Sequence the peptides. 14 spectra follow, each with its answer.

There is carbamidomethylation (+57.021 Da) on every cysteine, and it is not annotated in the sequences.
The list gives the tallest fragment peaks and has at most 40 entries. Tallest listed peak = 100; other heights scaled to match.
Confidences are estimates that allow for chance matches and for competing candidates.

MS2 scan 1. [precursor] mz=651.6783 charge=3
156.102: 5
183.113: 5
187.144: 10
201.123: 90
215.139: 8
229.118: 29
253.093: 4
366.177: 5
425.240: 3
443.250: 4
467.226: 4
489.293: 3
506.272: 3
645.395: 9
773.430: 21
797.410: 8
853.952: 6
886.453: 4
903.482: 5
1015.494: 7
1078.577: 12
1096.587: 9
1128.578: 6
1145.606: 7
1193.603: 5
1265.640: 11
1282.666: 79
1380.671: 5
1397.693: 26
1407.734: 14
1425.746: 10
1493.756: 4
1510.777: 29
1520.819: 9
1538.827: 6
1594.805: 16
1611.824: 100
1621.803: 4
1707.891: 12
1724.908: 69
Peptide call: DIITIDHLEEERRKW, 99%
Backbone bonds with an ion: 9 of 14
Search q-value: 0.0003
Source protein: Ribonuclease P protein subunit p30 (CELE_H35B03.2, V6CJB4)
Peak assignments: 489.29: y(3); 645.40: y(4); 903.48: y(6); 1145.61: y(8); 1282.67: y(9); 1397.69: y(10); 1510.78: y(11); 1611.82: y(12); 1724.91: y(13); 229.12: b(2); 443.25: b(4); 886.45: y(6)-NH3; 1015.49: y(7)-NH3; 1128.58: y(8)-NH3; 1265.64: y(9)-NH3; 1380.67: y(10)-NH3; 1493.76: y(11)-NH3; 1594.81: y(12)-NH3; 797.41: y(12)-H2O 2+; 1707.89: y(13)-NH3; 853.95: y(13)-H2O 2+; 425.24: b(4)-H2O; 201.12: a(2); 187.14: int IT-CO; 215.14: int IT; 253.09: int DH; 366.18: int IDH; 467.23: int TIDH

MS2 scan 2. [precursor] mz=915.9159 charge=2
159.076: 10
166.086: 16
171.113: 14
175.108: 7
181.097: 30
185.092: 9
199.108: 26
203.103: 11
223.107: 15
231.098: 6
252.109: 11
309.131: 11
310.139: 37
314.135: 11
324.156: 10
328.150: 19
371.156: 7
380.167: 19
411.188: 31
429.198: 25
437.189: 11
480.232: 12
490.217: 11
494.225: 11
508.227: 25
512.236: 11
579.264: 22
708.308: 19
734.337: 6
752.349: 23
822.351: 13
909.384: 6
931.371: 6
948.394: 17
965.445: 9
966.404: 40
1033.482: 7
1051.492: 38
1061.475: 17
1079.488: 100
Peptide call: GGHGAGAAENSGLPTETTGF, 99%
Backbone bonds with an ion: 14 of 19
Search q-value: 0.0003
Source protein: ATP-dependent RNA helicase glh-4 (glh-4, O76743)
Peak assignments: 166.09: y(1); 223.11: y(2); 324.16: y(3); 752.35: y(7); 252.11: b(3); 309.13: b(4); 380.17: b(5); 437.19: b(6); 508.23: b(7); 579.26: b(8); 708.31: b(9); 822.35: b(10); 909.38: b(11); 966.40: b(12); 1079.49: b(13); 734.34: y(7)-H2O; 490.22: b(7)-H2O; 948.39: b(12)-H2O; 1061.48: b(13)-H2O; 480.23: a(7); 1051.49: a(13); 159.08: int TG; 171.11: int GL; 175.11: int TT-CO; 181.10: int PT-H2O; 185.09: int TT-H2O; 199.11: int PT; 203.10: int TT; 231.10: int TE; 310.14: int PTE-H2O; 328.15: int PTE; 429.20: int PTET

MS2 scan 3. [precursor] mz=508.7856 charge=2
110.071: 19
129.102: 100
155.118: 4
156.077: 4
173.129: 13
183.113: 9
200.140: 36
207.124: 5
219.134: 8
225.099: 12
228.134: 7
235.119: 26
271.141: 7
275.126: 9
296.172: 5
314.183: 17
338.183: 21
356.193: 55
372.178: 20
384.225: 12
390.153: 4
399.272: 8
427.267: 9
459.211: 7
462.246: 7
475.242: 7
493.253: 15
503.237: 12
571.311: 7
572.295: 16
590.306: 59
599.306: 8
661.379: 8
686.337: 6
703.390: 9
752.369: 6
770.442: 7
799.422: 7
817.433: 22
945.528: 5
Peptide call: AKNLPHHSL, 99%
Backbone bonds with an ion: 7 of 8
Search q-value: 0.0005
Source protein: Nucleolar protein 56 (nol-56, Q21276)
Peak assignments: 219.13: y(2); 356.19: y(3); 493.25: y(4); 590.31: y(5); 703.39: y(6); 817.43: y(7); 945.53: y(8); 200.14: b(2); 314.18: b(3); 427.27: b(4); 661.38: b(6); 338.18: y(3)-H2O; 475.24: y(4)-H2O; 572.30: y(5)-H2O; 799.42: y(7)-H2O; 183.11: b(2)-NH3; 296.17: b(3)-H2O; 399.27: a(4); 207.12: int PH-CO; 225.10: int HS; 228.13: int NL; 235.12: int PH; 275.13: int HH; 372.18: int PHH; 459.21: int PHHS; 462.25: int NLPH; 110.07: imm H

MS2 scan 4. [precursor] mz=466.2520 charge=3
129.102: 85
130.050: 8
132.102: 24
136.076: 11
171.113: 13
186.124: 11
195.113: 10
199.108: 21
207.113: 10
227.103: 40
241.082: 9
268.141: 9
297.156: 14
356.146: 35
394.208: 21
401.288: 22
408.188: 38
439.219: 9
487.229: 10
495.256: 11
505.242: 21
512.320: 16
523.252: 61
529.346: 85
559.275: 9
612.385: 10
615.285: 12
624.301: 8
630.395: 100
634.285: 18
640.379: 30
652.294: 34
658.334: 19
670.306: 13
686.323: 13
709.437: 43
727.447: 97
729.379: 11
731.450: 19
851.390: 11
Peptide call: EGKPEEPTQRLL, 90%
Backbone bonds with an ion: 5 of 11
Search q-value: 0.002
Source protein: Major facilitator superfamily (MFS) profile domain-containing protein (mct-2, Q9UAT3)
Peak assignments: 132.10: y(1); 401.29: y(3); 529.35: y(4); 630.40: y(5); 727.45: y(6); 670.31: b(6); 512.32: y(4)-NH3; 612.39: y(5)-H2O; 709.44: y(6)-H2O; 297.16: b(3)-H2O; 394.21: b(4)-H2O; 523.25: b(5)-H2O; 652.29: b(6)-H2O; 171.11: int PT-CO; 186.12: int GK; 199.11: int PT; 227.10: int PE; 356.15: int PEE

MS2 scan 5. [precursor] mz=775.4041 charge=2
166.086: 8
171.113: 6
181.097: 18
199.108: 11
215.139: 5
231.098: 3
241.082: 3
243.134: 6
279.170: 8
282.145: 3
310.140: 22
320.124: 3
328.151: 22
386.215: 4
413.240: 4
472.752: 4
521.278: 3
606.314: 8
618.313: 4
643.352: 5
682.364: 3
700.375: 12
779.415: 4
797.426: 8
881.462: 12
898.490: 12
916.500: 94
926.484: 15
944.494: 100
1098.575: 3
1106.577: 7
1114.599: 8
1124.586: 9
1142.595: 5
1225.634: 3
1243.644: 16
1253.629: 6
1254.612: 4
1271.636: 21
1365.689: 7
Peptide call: QTRVGTGPFPTELF, 99%
Backbone bonds with an ion: 9 of 13
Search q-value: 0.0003
Source protein: Adenylosuccinate synthetase (adss-1, P91134)
Peak assignments: 166.09: y(1); 279.17: y(2); 606.31: y(5); 386.22: b(3); 643.35: b(6); 700.38: b(7); 797.43: b(8); 944.49: b(9); 472.75: b(9) 2+; 521.28: b(10) 2+; 1142.60: b(11); 1271.64: b(12); 682.36: b(7)-H2O; 779.42: b(8)-H2O; 926.48: b(9)-H2O; 1124.59: b(11)-H2O; 1253.63: b(12)-H2O; 1254.61: b(12)-NH3; 916.50: a(9); 1114.60: a(11); 1243.64: a(12); 171.11: int PT-CO; 181.10: int PT-H2O; 199.11: int PT; 215.14: int EL-CO; 231.10: int TE; 243.13: int EL; 310.14: int PTE-H2O; 328.15: int PTE

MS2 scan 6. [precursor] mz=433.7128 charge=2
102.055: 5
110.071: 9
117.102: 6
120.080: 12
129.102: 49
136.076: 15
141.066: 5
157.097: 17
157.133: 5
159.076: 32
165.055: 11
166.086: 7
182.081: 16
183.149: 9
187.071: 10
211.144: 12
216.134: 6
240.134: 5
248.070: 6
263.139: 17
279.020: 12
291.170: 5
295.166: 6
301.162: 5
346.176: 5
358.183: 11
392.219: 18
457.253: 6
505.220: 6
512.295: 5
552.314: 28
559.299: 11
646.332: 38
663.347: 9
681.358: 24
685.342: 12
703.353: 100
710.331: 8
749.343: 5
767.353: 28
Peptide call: VGSGRM[+15.9949]PF, 99%
Backbone bonds with an ion: 5 of 7
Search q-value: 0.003
Source protein: Acyl-CoA dehydrogenase family member 9, mitochondrial (acdh-13, H2KYN3)
Peak assignments: 166.09: y(1); 263.14: y(2); 710.33: y(6); 767.35: y(7); 157.10: b(2); 457.25: b(5); 346.18: y(3)-CH4SO; 559.30: y(5)-CH4SO; 646.33: y(6)-CH4SO; 703.35: y(7)-CH4SO; 749.34: y(7)-H2O; 129.10: a(2); 216.13: a(3); 301.16: int SGR; 358.18: int GSGR; 120.08: imm F

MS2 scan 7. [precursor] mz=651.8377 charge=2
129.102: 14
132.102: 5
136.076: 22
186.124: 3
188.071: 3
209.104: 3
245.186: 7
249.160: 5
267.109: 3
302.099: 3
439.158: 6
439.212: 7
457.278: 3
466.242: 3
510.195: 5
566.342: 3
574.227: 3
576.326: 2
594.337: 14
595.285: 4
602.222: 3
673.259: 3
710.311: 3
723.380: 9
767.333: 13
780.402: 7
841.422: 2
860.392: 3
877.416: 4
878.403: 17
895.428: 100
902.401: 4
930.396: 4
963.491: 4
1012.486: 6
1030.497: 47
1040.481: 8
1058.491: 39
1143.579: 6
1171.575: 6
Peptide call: KGTVAHEGDYLL, 99%
Backbone bonds with an ion: 8 of 11
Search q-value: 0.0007
Peak assignments: 132.10: y(1); 245.19: y(2); 186.12: b(2); 457.28: b(5); 594.34: b(6); 723.38: b(7); 780.40: b(8); 895.43: b(9); 1058.49: b(10); 1171.58: b(11); 576.33: b(6)-H2O; 877.42: b(9)-H2O; 878.40: b(9)-NH3; 439.21: b(9)-H2O 2+; 1040.48: b(10)-H2O; 566.34: a(6); 1030.50: a(10); 1143.58: a(11); 209.10: int AH; 267.11: int HE; 302.10: int EGD; 439.16: int HEGD; 136.08: imm Y

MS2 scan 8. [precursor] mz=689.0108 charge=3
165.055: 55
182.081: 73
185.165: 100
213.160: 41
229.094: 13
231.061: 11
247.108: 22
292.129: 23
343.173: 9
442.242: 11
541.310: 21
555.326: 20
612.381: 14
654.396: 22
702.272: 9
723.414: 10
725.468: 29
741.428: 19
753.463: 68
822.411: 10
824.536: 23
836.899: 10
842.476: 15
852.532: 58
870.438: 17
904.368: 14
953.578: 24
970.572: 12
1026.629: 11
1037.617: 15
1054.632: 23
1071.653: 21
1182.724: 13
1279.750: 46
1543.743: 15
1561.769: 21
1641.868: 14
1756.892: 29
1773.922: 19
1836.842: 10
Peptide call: LVADRVVVTTKNNDDDQY, 99%
Backbone bonds with an ion: 9 of 17
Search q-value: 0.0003
Source protein: Endoplasmin homolog (enpl-1, Q22235)
Peak assignments: 182.08: y(1); 213.16: b(2); 555.33: b(5); 654.40: b(6); 753.46: b(7); 852.53: b(8); 953.58: b(9); 1054.63: b(10); 1182.72: b(11); 292.13: y(2)-H2O; 1279.75: b(12)-NH3; 185.17: a(2); 725.47: a(7); 824.54: a(8); 1026.63: a(10); 229.09: int NN; 231.06: int DD; 343.17: int ADR; 442.24: int VADR

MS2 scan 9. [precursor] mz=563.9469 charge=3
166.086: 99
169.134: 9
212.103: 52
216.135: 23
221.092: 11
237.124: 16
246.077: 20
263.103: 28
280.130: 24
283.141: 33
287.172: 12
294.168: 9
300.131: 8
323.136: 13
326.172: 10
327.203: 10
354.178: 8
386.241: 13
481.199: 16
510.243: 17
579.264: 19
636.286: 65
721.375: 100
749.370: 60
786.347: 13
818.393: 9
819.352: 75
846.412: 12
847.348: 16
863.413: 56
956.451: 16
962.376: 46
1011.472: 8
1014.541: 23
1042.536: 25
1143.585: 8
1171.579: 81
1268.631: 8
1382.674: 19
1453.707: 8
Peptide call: SKAVGKDCPVEPNAAF, 99%
Backbone bonds with an ion: 10 of 15
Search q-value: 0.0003
Source protein: Glutamate dehydrogenase (gdh-1, Q23621)
Peak assignments: 166.09: y(1); 237.12: y(2); 216.14: b(2); 287.17: b(3); 386.24: b(4); 846.41: b(8); 1042.54: b(10); 1171.58: b(11); 1268.63: b(12); 1382.67: b(13); 1453.71: b(14); 1014.54: a(10); 1143.59: a(11); 283.14: int PNA; 326.17: int PVE; 354.18: int PNAA

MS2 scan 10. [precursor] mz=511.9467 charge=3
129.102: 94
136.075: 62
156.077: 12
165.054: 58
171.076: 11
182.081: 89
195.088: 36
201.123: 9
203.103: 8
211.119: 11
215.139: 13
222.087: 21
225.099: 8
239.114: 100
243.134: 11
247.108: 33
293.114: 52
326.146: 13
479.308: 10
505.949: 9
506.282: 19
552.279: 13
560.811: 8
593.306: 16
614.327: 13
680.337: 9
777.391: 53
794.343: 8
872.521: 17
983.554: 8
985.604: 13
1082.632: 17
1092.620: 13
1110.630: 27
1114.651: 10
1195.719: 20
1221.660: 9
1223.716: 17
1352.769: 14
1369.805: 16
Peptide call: THSKTEKKAVIEY, 99%
Backbone bonds with an ion: 6 of 12
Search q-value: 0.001
Source protein: E3 ubiquitin-protein ligase UBR7 (CELE_Y48G10A.2, Q9U284)
Peak assignments: 182.08: y(1); 239.11: b(2); 326.15: b(3); 506.28: b(9) 2+; 1110.63: b(10); 1223.72: b(11); 1352.77: b(12); 293.11: y(2)-H2O; 1092.62: b(10)-H2O; 211.12: a(2); 1082.63: a(10); 1195.72: a(11); 505.95: parent-H2O 3+; 215.14: int IE-CO; 225.10: int HS; 243.13: int IE; 136.08: imm Y

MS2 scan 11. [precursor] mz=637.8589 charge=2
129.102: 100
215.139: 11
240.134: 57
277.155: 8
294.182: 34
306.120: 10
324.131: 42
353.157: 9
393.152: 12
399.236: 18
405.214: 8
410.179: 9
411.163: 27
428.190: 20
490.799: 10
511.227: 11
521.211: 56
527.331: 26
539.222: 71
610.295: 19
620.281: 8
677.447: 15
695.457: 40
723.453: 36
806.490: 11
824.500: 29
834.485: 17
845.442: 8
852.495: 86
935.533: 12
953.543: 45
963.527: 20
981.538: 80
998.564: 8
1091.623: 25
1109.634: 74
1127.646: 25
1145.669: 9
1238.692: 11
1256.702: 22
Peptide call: ELRKPVEEKF, 99%
Backbone bonds with an ion: 7 of 9
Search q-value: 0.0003
Source protein: Probable methylcrotonoyl-CoA carboxylase beta chain, mitochondrial (mccc-2, P34385)
Peak assignments: 294.18: y(2); 1145.67: y(9); 399.24: b(3); 527.33: b(4); 723.45: b(6); 852.50: b(7); 981.54: b(8); 1109.63: b(9); 277.16: y(2)-NH3; 405.21: y(3)-H2O; 834.49: b(7)-H2O; 963.53: b(8)-H2O; 1091.62: b(9)-H2O; 215.14: a(2); 695.46: a(6); 824.50: a(7); 953.54: a(8)

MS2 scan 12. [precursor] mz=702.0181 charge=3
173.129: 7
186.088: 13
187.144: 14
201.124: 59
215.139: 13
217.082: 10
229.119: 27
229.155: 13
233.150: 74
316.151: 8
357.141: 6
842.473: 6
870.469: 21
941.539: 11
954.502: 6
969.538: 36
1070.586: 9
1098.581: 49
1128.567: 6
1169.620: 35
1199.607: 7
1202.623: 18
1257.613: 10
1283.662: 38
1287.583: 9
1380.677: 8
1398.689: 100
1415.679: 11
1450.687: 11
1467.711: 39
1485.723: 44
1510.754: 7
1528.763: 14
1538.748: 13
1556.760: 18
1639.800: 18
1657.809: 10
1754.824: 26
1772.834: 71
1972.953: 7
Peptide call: DLEKERVVEANDSATDVTL, 99%
Backbone bonds with an ion: 13 of 18
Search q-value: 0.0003
Source protein: Probable mitochondrial import inner membrane translocase subunit tin-44 (tin-44, O02161)
Peak assignments: 233.15: y(2); 229.12: b(2); 870.47: b(7); 969.54: b(8); 1098.58: b(9); 1169.62: b(10); 1283.66: b(11); 1398.69: b(12); 1485.72: b(13); 1556.76: b(14); 1657.81: b(15); 1772.83: b(16); 1972.95: b(18); 215.14: y(2)-H2O; 1380.68: b(12)-H2O; 1467.71: b(13)-H2O; 1538.75: b(14)-H2O; 1639.80: b(15)-H2O; 1754.82: b(16)-H2O; 201.12: a(2); 842.47: a(7); 941.54: a(8); 1070.59: a(9); 1528.76: a(14); 186.09: int AN; 217.08: int TD; 316.15: int TDV

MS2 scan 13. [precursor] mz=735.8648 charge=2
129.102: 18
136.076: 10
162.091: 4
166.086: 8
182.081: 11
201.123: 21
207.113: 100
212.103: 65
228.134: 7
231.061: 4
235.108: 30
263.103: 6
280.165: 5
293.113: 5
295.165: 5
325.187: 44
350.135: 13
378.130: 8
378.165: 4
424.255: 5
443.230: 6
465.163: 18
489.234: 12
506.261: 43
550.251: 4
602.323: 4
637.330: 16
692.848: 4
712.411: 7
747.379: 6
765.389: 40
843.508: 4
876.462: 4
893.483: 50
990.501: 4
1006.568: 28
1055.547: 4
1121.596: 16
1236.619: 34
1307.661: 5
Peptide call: SFDDLKQRLGEY, 99%
Backbone bonds with an ion: 8 of 11
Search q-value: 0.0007
Source protein: NAD-capped RNA hydrolase ndx-9 (ndx-9, Q19427)
Peak assignments: 182.08: y(1); 637.33: y(5); 765.39: y(6); 893.48: y(7); 1006.57: y(8); 1121.60: y(9); 1236.62: y(10); 235.11: b(2); 350.14: b(3); 465.16: b(4); 990.50: b(8); 293.11: y(2)-H2O; 747.38: y(6)-H2O; 876.46: y(7)-NH3; 207.11: a(2); 231.06: int DD; 263.10: int FD; 378.13: int FDD; 136.08: imm Y

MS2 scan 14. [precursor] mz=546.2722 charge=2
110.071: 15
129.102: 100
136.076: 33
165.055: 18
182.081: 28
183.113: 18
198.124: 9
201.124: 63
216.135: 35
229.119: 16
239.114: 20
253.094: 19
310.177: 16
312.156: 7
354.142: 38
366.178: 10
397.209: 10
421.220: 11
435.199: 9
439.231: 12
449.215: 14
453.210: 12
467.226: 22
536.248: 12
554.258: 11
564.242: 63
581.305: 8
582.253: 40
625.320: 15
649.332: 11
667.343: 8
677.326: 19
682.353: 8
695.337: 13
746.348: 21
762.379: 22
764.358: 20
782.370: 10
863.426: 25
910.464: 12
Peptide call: EVTHDISKY, 99%
Backbone bonds with an ion: 7 of 8
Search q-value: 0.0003
Source protein: Peroxisomal catalase 1 (ctl-2, Q27487)
Peak assignments: 182.08: y(1); 310.18: y(2); 397.21: y(3); 625.32: y(5); 762.38: y(6); 863.43: y(7); 229.12: b(2); 467.23: b(4); 582.25: b(5); 695.34: b(6); 782.37: b(7); 910.46: b(8); 312.16: b(3)-H2O; 449.22: b(4)-H2O; 564.24: b(5)-H2O; 677.33: b(6)-H2O; 764.36: b(7)-H2O; 201.12: a(2); 439.23: a(4); 554.26: a(5); 667.34: a(6); 198.12: int SK-H2O; 216.14: int SK; 239.11: int TH; 253.09: int HD; 354.14: int THD; 366.18: int HDI; 453.21: int VTHD; 110.07: imm H; 136.08: imm Y

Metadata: This sample is of Caenorhabditis elegans origin. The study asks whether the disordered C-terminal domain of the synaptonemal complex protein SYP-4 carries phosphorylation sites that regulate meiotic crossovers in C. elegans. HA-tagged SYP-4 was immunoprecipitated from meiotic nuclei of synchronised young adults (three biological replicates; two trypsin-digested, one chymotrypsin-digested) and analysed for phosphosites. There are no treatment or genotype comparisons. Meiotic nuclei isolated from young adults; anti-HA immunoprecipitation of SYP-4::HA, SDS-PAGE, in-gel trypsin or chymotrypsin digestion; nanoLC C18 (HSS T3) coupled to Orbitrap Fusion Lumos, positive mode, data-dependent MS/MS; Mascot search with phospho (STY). Enzymatic digestion was performed using chymotrypsin.